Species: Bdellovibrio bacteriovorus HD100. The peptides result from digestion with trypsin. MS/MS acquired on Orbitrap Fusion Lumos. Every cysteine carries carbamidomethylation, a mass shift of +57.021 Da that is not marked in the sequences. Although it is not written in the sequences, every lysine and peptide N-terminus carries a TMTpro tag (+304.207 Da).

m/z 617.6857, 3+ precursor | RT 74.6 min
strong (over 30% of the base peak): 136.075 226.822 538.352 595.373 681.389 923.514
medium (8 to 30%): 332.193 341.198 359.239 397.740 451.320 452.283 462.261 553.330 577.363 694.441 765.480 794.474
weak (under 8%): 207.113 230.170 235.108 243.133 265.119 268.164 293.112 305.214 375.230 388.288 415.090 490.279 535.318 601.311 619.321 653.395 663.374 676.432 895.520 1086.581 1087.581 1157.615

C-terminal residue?
K = lysine.

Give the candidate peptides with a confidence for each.
FTQIEYAVGSK
ID confidence: firm, 99%

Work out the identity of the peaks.
Y immonium 136.075, YA-CO internal 207.113, YA internal 235.108, IE internal 243.133, EY-CO internal 265.119, EY internal 293.112, cleaved tag 305.214, y1 451.320, b1 452.283, b2-H2O 535.318, y2 538.352, b2 553.330, y3-H2O 577.363, y3 595.373, a3 653.395, b3-H2O 663.374, y4-H2O 676.432, b3 681.389, y4 694.441, y5 765.480, b4 794.474, a5 895.520, b5 923.514, b6 1086.581, b6 iso1 1087.581, b7 1157.615

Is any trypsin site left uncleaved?
No missed cleavages.

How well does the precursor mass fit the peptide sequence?
The deviation from the calculated m/z of 617.6884 is -4.4 ppm.

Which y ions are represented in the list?
y1, y2, y3, y4 and y5.